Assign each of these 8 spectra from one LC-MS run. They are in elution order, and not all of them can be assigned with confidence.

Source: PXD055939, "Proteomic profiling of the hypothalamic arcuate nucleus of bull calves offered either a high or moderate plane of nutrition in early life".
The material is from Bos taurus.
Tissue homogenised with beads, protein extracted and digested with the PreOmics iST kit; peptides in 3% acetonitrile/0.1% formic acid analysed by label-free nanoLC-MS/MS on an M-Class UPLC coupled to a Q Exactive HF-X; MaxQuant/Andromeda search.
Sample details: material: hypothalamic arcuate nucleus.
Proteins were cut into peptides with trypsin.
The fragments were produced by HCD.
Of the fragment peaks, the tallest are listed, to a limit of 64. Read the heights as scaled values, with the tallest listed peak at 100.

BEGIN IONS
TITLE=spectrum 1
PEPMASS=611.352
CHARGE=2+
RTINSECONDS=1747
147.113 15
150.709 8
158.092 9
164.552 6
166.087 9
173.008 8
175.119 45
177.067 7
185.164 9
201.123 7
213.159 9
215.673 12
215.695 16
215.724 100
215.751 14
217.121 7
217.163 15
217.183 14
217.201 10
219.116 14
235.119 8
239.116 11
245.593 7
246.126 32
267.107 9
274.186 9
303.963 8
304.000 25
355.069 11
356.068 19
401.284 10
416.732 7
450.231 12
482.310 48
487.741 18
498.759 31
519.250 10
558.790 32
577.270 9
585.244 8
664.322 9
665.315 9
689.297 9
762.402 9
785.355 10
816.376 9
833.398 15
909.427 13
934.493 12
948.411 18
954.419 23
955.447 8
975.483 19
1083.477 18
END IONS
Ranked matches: unassigned
Observed mass: 1220.689 Da

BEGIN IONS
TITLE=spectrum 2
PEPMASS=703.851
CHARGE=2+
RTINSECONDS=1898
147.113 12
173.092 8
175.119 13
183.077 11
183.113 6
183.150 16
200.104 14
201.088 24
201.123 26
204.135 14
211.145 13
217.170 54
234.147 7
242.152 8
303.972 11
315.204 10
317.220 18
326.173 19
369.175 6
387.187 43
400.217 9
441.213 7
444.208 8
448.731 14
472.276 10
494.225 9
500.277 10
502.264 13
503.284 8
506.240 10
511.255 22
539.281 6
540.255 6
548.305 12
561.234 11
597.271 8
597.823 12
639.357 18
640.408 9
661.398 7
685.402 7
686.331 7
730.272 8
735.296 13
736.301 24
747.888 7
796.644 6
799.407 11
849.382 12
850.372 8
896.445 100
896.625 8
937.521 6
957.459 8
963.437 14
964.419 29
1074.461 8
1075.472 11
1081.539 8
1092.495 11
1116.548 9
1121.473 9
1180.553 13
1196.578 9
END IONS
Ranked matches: unidentified
Observed mass: 1405.687 Da

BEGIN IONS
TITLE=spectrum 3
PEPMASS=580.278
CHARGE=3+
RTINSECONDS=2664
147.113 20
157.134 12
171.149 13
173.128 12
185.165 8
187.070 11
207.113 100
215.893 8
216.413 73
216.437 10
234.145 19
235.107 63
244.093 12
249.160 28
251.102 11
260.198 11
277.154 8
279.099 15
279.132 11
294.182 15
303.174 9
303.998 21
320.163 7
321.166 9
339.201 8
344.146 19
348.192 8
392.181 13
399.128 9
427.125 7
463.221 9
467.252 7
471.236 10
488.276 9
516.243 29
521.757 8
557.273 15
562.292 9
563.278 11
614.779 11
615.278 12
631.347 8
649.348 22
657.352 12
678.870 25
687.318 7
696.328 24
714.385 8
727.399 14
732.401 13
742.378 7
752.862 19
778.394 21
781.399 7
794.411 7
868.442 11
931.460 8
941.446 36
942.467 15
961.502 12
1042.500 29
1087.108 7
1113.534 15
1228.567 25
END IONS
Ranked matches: no peptide assigned
Observed mass: 1737.812 Da

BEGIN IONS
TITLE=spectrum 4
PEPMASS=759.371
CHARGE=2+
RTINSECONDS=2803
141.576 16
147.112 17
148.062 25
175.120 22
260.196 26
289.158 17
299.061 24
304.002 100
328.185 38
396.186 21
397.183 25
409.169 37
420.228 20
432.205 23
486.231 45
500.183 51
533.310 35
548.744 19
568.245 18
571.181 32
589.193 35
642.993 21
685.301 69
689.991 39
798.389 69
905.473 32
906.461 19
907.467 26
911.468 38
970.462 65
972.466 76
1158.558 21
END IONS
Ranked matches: not identified
Observed mass: 1516.727 Da

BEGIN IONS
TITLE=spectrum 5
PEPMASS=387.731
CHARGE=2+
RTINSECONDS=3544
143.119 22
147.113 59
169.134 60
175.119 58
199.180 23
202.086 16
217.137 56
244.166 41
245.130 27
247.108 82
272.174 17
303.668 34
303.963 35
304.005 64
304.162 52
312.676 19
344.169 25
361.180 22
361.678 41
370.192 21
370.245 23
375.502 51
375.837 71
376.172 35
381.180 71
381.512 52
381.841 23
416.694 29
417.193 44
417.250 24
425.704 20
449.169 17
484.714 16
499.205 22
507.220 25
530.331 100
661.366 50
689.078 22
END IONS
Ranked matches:
1. LMVNLGK, possible, 50%
2. IMLNVGK, unlikely, 5%
3. none of these, possible, 45%
More than one sequence is compatible with the scan.
Observed mass: 773.447 Da
Matched peaks for the leading candidate: 147.113 y1, 217.137 a2, 245.130 b2, 530.331 y5, 661.366 y6

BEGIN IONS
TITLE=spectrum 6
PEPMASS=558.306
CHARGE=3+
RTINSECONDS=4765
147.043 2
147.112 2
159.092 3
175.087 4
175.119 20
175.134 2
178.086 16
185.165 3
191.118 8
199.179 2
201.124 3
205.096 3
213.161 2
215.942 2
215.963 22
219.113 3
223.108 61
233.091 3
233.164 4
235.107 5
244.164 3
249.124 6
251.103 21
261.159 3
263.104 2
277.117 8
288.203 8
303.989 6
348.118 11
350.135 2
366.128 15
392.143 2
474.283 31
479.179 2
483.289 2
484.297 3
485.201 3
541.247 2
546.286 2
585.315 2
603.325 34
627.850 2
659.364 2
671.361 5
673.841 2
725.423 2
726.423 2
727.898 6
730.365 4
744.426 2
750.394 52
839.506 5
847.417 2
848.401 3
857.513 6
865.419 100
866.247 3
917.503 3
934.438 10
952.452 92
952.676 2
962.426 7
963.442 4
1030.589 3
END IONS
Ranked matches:
1. AFLSSHLQDLSTVVR, possible, 60%
2. none of these, possible, 40%
Observed mass: 1671.896 Da
Matched peaks: 175.119 y1, 191.118 a2, 219.113 b2, 627.850 y11^2+, 671.361 y12^2+, 727.898 y13^2+, 917.503 y8, 1030.589 y9

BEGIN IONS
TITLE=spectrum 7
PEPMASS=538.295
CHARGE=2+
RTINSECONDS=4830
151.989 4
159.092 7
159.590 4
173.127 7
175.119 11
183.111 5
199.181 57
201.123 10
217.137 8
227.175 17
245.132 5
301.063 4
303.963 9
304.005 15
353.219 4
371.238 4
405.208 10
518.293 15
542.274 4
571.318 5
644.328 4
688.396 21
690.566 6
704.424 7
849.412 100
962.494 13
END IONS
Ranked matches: unknown
Observed mass: 1074.575 Da

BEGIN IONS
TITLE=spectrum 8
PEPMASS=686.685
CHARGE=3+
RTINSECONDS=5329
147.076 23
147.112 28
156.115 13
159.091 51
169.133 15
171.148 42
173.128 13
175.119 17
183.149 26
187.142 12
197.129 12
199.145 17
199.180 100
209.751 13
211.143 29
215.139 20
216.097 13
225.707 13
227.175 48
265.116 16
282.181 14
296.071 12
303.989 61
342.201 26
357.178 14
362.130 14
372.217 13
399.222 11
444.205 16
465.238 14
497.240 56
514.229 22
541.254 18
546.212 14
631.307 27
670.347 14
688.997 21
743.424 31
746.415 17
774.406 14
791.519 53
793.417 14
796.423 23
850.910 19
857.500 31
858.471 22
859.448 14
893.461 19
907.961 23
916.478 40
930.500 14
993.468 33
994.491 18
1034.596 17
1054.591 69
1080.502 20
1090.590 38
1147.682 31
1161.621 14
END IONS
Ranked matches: none found
Observed mass: 2057.033 Da